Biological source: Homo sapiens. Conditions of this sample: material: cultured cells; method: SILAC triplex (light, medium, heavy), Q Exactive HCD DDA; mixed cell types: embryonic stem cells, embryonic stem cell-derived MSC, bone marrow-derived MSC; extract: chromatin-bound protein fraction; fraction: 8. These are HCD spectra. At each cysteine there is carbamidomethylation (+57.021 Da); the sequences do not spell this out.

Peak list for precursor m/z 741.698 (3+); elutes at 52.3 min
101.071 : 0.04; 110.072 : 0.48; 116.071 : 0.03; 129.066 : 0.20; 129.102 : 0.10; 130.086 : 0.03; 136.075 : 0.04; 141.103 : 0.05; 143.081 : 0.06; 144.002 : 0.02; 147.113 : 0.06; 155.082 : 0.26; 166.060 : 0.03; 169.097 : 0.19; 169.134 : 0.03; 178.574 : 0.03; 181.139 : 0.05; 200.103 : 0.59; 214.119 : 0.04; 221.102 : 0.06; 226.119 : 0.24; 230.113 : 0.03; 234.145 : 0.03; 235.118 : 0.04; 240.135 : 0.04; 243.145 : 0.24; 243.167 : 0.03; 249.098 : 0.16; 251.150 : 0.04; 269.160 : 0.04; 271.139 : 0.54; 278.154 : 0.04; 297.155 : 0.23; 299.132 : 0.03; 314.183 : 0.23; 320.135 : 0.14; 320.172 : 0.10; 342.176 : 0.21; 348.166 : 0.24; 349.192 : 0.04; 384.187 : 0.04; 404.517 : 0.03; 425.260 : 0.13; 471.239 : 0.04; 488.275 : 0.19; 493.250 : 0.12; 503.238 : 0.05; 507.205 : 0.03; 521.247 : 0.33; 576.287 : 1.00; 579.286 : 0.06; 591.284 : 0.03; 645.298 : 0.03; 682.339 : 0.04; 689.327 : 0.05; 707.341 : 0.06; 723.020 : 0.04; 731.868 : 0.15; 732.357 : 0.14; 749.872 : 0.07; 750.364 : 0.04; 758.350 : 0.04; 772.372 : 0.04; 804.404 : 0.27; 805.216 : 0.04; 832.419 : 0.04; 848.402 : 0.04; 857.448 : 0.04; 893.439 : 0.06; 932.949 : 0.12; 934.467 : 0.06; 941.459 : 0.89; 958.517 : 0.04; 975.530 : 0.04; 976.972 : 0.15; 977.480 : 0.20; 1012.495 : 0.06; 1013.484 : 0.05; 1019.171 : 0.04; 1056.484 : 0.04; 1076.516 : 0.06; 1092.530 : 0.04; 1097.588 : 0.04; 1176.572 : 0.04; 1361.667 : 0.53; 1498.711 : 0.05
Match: AGAAAPASQHPATGTGAVQTEAMK
Posterior probability: 0.99
Next best: none
Mods: none
Elemental formula: C92H151N29O33S
Intensity explained: 58%
From protein: Caprin-1 (CAPRIN1, Q14444)
Location: 32-55
Organism: Homo sapiens
Measured neutral mass: 2222.072 Da
Order taken from the database: P6-Q9, P11-T13, G14-T15, G16-V18, T20-E21
What each peak is: y19++ = 941.459 | b3 = 200.103 | b4 = 271.139 | y14 = 1361.667 | immonium H = 110.072 | int PASQH = 521.247 | a4 = 243.145 | a5 = 314.183 | b5 = 342.176 | y20++ M+1 = 977.480 | b2 = 129.066 | int AP = 169.097 | y20++ = 976.972 | y19-NH3++ = 932.949 | y1-H2O = 129.102 | y15++ = 749.872 | y9 = 934.467 | y1 = 147.113 | y6 = 707.341 | y21++ = 1012.495 | y5 = 579.286 | int AA = 143.081 | y23++ = 1076.516 | y6-H2O = 689.327 | y15 = 1498.711 | b12-NH3 = 1013.484 | int AP-CO = 141.103 | y3 = 349.192 | int HP = 235.118 | int PASQ = 384.187 | b18-NH3++ = 750.364 | int AAP = 240.135 | y11 = 1092.530 | int AAA = 214.119 | y2 = 278.154 | b11-H2O++ = 471.239 | y12-NH3 = 1176.572 | a2 = 101.071 | y17-H2O++ = 848.402 | y1-NH3 = 130.086 | int QT = 230.113